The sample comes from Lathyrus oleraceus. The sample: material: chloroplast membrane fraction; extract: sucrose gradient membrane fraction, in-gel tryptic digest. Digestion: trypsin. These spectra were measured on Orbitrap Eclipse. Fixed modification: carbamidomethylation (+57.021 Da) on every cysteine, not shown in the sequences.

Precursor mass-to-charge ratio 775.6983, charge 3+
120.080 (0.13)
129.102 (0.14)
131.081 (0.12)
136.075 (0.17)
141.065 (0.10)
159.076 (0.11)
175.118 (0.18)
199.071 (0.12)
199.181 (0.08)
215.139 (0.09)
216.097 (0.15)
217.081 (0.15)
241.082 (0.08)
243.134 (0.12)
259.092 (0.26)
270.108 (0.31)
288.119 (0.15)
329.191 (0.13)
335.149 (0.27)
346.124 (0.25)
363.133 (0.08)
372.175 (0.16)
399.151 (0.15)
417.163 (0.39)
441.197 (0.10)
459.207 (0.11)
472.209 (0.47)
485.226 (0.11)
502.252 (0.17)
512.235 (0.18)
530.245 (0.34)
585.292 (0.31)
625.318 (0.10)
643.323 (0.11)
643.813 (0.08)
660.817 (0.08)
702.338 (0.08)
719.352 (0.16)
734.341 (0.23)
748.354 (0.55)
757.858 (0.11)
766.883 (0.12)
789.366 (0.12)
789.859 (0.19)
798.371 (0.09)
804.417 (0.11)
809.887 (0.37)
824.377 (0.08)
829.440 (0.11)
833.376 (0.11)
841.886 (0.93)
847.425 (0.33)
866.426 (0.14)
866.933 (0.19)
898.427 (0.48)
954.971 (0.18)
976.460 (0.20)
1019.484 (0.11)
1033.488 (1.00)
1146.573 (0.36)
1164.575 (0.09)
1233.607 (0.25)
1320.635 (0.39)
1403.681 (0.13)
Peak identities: y_1 +R = 175.118, y_2 +C = 335.149, y_3 +H = 472.209, y_4 +L = 585.292, y_5 +Y = 748.354, y_6 +V = 847.425, y_7 +E = 976.460, y_8 +G = 1033.488, y_9 +L = 1146.573, y_10 +S = 1233.607, y_11 +S = 1320.635, y_11++ = 660.817, y_12++ +M[+15.9949] = 734.341, y_13++ +Q = 798.371, y_14++ +S = 841.886, y_15++ +I = 898.427, y_16++ +L = 954.971, y_17++ +E = 1019.484, b_2 +AS = 159.076, b_3 +E = 288.119, b_4 +E = 417.163, b_5 +L = 530.245, b_6 +I = 643.323, y_12-CH4SO = 1403.681, y_12-CH4SO++ = 702.338, y_13-H2O++ = 789.366, y_13-NH3++ = 789.859, y_14-CH4SO++ = 809.887, y_14-NH3++ = 833.376, y_15-CH4SO++ = 866.426, b_2-H2O = 141.065, b_3-H2O = 270.108, b_4-H2O = 399.151, b_5-H2O = 512.235, b_6-H2O = 625.318, a_2 = 131.081, a_5 = 502.252, SE-H2O internal = 199.071, EL-CO internal = 215.139, SQ internal = 216.097, SE internal = 217.081, EE-H2O internal = 241.082, EL internal = 243.134, EE internal = 259.092, SEE internal = 346.124, SQM[+15.9949] internal = 363.133, EEL internal = 372.175, SEEL internal = 459.207, imm Y = 136.075, y_15-CH4SO++ isotope = 866.933
Possible identities: {"ASEELISQM[+15.9949]SSLGEVYLHCR": "99%"}
Modifications: oxidation on M9 | Calculated mass: 2324.0777 Da | Precursor error: -2.0 ppm | Intensity explained: 88% | Backbone bonds with an ion: 18 of 19 | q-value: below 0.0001 | From protein: N-acetyltransferase domain-containing protein (KIW84_023260, A0A9D4YGZ8) | Location: 219-238 | Organism: Pisum sativum | Precursor neutral mass: 2324.073 Da | Residues the ladder does not order: A1-S2